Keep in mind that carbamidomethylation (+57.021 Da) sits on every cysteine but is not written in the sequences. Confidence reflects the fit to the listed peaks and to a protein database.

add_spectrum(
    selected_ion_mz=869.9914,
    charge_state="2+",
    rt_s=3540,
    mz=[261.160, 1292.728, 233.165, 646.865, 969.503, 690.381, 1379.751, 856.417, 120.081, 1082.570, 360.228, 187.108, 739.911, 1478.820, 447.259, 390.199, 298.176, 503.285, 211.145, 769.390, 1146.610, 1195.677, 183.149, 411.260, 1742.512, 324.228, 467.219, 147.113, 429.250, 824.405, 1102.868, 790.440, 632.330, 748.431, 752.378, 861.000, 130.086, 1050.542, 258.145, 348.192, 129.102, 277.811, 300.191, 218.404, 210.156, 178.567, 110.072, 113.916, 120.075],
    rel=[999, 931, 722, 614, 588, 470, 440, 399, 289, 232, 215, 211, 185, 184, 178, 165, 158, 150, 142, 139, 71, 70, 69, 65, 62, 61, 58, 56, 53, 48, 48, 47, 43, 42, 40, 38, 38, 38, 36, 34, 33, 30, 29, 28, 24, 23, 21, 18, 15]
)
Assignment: FLVSPLIISHEINQ(deam)K (prob. 95%); or FLVSPLIISHEIN(deam)QK (prob. 5%)
Too few site-determining ions to place the modification firmly.
PTMs: deamidation on Q14; Chemical formula: C81H131N19O23; From protein: G protein-activated inward rectifier potassium channel 4 (KCNJ5, P48544); Location: 269-283; Neutral mass: 1737.968 Da
Peaks accounted for for the leading candidate:
147.113	y1 +K
390.199	y3 +NQ(deam)
503.285	y4 +I
632.330	y5 +E
769.390	y6 +H
856.417	y7 +S
969.503	y8 +I
1082.570	y9 +I
1195.677	y10 +L
1292.728	y11 +P
646.865	y11++
1379.751	y12 +S
690.381	y12++
1478.820	y13 +V
739.911	y13++
261.160	b2 +FL
360.228	b3 +V
447.259	b4 +S
129.102	y1-H2O
130.086	y1-NH3
258.145	y2-H2O
429.250	b4-H2O
233.165	a2
861.000	precursor-H2O++
183.149	int(PL-CO)
187.108	int(VS)
211.145	int(PL)
298.176	int(SPL)
300.191	int(LVS)
324.228	int(PLI)
411.260	int(SPLI)
110.072	H immonium
120.081	F immonium

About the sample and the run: Taxon: Homo sapiens. Peptide fragmentation: HCD.